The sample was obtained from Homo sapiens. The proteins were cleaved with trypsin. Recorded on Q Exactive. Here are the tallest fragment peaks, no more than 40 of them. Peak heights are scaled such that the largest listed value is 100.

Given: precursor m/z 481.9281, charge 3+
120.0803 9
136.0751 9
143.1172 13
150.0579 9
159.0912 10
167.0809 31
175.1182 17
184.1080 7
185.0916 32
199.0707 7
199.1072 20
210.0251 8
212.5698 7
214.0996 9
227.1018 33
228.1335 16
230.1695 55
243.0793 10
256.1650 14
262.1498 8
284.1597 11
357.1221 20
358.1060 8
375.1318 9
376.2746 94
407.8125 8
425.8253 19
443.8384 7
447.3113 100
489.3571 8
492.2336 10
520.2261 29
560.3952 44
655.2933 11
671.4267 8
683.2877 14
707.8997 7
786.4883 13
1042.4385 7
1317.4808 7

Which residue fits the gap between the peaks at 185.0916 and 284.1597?
The gap equals 99.0681 and corresponds to valine (V), which has a residue mass of 99.0684.

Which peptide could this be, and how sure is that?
{"[Acetyl]-AAVQMDPELAK[TMT6plex]": "confident"}

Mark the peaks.
m/z 447.3113: y2
m/z 376.2746: y1
m/z 230.1695: whole tag
m/z 560.3952: y3
m/z 227.1018: internal PE
m/z 185.0916: b2
m/z 167.0809: b2-H2O
m/z 199.1072: internal PE-CO
m/z 228.1335: internal VQ
m/z 256.1650: a3
m/z 786.4883: y5
m/z 284.1597: b3
m/z 375.1318: internal QMD
m/z 671.4267: y4-H2O